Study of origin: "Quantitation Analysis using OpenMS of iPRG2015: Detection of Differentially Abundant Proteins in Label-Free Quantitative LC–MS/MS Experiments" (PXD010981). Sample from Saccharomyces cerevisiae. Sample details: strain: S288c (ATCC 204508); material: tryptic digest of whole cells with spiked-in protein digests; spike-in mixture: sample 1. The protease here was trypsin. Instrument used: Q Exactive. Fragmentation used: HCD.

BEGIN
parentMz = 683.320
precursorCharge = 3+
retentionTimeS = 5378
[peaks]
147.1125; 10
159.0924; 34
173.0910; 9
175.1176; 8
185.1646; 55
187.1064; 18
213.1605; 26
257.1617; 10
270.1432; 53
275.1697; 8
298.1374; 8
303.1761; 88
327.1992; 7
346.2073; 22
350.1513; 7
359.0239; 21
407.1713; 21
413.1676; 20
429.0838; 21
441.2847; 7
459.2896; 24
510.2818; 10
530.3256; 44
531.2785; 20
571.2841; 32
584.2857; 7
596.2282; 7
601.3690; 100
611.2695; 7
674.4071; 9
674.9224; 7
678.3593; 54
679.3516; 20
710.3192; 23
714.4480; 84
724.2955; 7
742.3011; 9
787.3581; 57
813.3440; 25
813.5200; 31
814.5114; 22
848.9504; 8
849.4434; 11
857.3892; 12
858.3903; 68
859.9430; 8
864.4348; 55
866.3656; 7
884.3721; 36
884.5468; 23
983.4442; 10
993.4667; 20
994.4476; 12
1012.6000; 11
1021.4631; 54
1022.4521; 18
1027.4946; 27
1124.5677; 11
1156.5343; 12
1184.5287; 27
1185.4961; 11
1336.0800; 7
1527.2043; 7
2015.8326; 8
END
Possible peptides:
- REGIDTDAYYWFIDQR - 99%
Formula: C93H130N24O29; Intensity explained: 36%; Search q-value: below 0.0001; Protein match: Asparagine--tRNA ligase, cytoplasmic (DED81, P38707); Taxon: Saccharomyces cerevisiae
Matched peaks:
- immonium W, 159.0924
- y1, 175.1176
- y2, 303.1761
- y4, 531.2785
- b5, 571.2841
- y5, 678.3593
- b7, 787.3581
- b8, 858.3903
- y6, 864.4348
- a9, 993.4667
- b9, 1021.4631
- y7, 1027.4946
- b10, 1184.5287